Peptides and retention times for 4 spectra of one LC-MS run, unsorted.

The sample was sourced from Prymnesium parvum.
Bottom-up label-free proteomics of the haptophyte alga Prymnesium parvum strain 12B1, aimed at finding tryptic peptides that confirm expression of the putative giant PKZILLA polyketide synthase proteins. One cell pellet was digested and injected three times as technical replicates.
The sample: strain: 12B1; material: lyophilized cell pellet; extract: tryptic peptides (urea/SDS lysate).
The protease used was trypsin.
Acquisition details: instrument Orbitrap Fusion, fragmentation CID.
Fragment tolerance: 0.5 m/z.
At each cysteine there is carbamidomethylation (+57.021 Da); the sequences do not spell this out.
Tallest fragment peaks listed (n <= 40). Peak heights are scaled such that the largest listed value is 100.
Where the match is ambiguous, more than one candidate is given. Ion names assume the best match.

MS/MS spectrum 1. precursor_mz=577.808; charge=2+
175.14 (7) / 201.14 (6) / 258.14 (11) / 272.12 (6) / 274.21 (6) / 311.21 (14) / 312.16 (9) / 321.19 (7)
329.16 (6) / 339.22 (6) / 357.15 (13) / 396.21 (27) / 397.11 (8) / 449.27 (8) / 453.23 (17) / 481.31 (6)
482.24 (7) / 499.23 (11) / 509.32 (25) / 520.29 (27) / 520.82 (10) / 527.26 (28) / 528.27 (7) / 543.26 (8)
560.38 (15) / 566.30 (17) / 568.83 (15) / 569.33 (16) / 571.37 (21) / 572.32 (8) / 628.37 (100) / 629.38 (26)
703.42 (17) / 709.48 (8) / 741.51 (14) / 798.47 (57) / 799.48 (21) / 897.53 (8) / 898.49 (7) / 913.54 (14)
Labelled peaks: 175.14 [y1+]; 274.21 [y2+]; 571.37 [y5+]; 628.37 [y6+]; 741.51 [y7+]; 798.47 [y8+]; 897.53 [y9+]; 449.27 [y9++]; 258.14 [b3+]; 357.15 [b4+]; 527.26 [b6+]; 339.22 [b4-H2O+]; 396.21 [b5-H2O+]; 509.32 [b6-H2O+]; 566.30 [b7-H2O+]; 329.16 [a4+]; 568.83 [precursor-H2O++]; 397.11 [b5-H2O+ iso1]; 528.27 [b6+ iso1]; 572.32 [y5+ iso1]; 629.38 [y6+ iso1]; 799.48 [y8+ iso1]
Best match: EGAVGLGPEAVR
How sure: 0.99
Not ruled out: none
tR = 53.2 min

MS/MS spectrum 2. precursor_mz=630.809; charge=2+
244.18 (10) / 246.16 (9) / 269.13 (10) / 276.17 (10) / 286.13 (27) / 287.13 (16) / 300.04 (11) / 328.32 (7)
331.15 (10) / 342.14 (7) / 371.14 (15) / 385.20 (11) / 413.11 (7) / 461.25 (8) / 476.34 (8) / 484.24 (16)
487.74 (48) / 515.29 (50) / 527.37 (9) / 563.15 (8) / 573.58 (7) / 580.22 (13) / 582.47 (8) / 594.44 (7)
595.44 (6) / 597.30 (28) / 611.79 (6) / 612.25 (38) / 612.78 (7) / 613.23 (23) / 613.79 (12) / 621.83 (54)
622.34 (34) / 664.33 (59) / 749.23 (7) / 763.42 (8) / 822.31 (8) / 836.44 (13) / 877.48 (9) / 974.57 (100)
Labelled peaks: 276.17 [y2+]; 476.34 [y4+]; 664.33 [y6+]; 763.42 [y7+]; 877.48 [y8+]; 974.57 [y9+]; 487.74 [y9++]; 573.58 [y11++]; 287.13 [b3+]; 597.30 [b6+]; 269.13 [b3-H2O+]; 580.22 [b6-NH3+]; 621.83 [precursor-H2O++]
Best match: DGNPNVTSTVTR
How sure: 0.99
Not ruled out: none
tR = 34.7 min

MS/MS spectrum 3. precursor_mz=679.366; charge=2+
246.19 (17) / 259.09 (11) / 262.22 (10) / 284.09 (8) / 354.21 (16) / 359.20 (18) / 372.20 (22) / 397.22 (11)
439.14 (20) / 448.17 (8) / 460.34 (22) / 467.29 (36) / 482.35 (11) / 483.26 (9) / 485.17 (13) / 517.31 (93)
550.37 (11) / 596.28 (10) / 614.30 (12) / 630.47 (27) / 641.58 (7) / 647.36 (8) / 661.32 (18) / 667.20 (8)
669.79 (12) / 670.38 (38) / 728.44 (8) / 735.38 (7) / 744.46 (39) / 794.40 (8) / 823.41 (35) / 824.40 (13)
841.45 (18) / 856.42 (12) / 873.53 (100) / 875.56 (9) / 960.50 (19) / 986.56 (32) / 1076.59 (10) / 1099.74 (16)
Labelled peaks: 246.19 [y2+]; 359.20 [y3+]; 460.34 [y4+]; 517.31 [y5+]; 630.47 [y6+]; 744.46 [y7+]; 873.53 [y8+]; 986.56 [y9+]; 1099.74 [y10+]; 550.37 [y10++]; 259.09 [b2+]; 372.20 [b3+]; 485.17 [b4+]; 614.30 [b5+]; 728.44 [b6+]; 841.45 [b7+]; 856.42 [y8-NH3+]; 354.21 [b3-H2O+]; 467.29 [b4-H2O+]; 596.28 [b5-H2O+]; 823.41 [b7-H2O+]; 670.38 [precursor-H2O++]
Best match: EELIENLGTIAR
How sure: 0.99
Not ruled out: none
tR = 88.2 min

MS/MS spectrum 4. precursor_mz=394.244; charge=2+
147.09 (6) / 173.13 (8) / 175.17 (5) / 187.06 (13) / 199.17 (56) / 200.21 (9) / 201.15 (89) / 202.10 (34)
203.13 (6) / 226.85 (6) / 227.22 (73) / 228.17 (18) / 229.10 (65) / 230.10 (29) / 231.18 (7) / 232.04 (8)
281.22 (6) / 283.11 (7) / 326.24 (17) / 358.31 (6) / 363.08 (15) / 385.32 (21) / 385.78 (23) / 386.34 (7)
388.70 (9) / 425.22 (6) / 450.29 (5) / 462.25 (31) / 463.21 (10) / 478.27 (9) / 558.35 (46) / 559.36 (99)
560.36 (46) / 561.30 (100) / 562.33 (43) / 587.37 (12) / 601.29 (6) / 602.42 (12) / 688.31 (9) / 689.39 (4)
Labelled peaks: 175.17 [y1+]; 232.04 [y2+]; 363.08 [y3+]; 462.25 [y4+]; 561.30 [y5+]; 281.22 [y5++]; 227.22 [b2+]; 326.24 [b3+]; 425.22 [b4+]; 199.17 [a2+]; 385.32 [precursor-H2O++]; 463.21 [y4+ iso1]; 562.33 [y5+ iso1]
Best match: LLVVMGR
How sure: 0.99
Not ruled out: none
tR = 62.1 min